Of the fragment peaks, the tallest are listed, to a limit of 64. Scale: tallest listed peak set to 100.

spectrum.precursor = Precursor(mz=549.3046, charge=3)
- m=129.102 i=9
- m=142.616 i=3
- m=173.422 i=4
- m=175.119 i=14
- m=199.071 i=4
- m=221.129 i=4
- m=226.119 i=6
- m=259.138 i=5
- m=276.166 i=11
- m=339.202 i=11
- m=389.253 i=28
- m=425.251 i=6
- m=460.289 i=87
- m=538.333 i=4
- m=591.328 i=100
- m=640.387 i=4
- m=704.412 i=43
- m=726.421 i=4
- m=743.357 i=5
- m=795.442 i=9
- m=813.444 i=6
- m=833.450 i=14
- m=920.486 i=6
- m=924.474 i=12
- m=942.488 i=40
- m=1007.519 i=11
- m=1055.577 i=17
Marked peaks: 175.119: y(1) +R, 276.166: y(2) +T, 389.253: y(3) +I, 460.289: y(4) +A, 591.328: y(5) +M, 704.412: y(6) +L, 833.450: y(7) +E, 920.486: y(8) +S, 1007.519: y(9) +S, 425.251: b(4), 538.333: b(5) +L, 726.421: b(7) +TS, 813.444: b(8) +S, 942.488: b(9) +E, 1055.577: b(10) +L, 259.138: y(2)-NH3, 795.442: b(8)-H2O, 924.474: b(9)-H2O, 226.119: internal PQ, 339.202: internal PQL
Interpretation: KAPQLTSSELMAITR
Reliability: near certain, 99%
Mods: none
Formula: C70H124N20O23S
Monoisotopic mass: 1644.8869 Da
Mass error: +3.1 ppm
Bonds covered: 11 of 14
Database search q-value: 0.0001
From protein: Alpha-fetoprotein (AFP, P02771)

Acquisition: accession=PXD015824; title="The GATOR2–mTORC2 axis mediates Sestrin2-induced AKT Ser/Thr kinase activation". Species of origin: Homo sapiens. Sample conditions: strain: HepG2; material: cell lysate; extract: anti-Flag pull-down; time: 24 h after adenovirus. Peptides were produced with trypsin as the protease. Instrument and fragmentation method: Orbitrap Fusion, HCD.